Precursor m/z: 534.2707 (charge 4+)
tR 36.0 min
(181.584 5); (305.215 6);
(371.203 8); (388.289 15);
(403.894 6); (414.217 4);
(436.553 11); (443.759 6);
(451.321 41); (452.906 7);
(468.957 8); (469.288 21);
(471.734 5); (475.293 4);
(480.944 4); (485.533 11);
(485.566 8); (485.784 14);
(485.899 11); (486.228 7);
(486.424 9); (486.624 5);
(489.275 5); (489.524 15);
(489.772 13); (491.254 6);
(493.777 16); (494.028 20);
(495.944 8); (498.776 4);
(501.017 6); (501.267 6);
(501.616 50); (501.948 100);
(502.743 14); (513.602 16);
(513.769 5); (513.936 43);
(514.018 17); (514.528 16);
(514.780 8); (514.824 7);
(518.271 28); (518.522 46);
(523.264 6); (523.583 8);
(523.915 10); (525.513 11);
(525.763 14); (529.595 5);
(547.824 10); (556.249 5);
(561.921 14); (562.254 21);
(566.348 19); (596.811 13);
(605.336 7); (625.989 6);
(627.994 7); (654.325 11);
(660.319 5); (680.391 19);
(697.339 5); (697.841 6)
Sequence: [+304.2071]-IRSNS[+79.9663]LHDM[+15.9949]NDK[+304.2071], uncertain; else [+304.2071]-IRS[+79.9663]NSLHDM[+15.9949]NDK[+304.2071], uncertain
Localization is not certain.
From protein: Putative histone-lysine N-methyltransferase 1 (SET1, C6KTD2)
Residues: 3665-3676
Protein's organism: Plasmodium falciparum
Annotation (best match):
- y1, 451.321
- y2, 566.348
- y3, 680.391
- y4++, 414.217
- b7++, 596.811
- b8++, 654.325
- b8+++, 436.553
- b9+++, 485.566
- b10+++, 523.583
- b11+++, 561.921
- b7-H3PO4++, 547.824
- b8-H3PO4++, 605.336
- precursor-CH4SO++++, 518.271
- intact tag, 305.215
- b9+++ iso1, 485.899
- precursor-CH4SO++++ iso1, 518.522
- b10+++ iso1, 523.915
- b11+++ iso1, 562.254

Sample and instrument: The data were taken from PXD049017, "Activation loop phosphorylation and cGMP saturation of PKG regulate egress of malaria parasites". In terms of species, the sample is from Plasmodium falciparum 3D7. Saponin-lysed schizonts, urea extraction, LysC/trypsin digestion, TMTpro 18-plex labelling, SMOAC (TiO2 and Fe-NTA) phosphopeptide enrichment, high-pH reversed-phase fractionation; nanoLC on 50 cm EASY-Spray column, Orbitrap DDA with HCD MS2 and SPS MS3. Conditions of this sample: strain: 3D7; material: schizonts; treatment: compound 2 for 2 h then washout for 15 min; extract: phosphopeptides (SMOAC TiO2 and Fe-NTA), high pH reversed-phase fraction; tmt mix: PKG-GFP control, pkg T695A and pkg T695E lines (rapamycin treated), 3 biological x 2 technical replicates; fraction: 4. The digesting enzyme was trypsin. Spectra were recorded on Orbitrap Eclipse using CID fragmentation.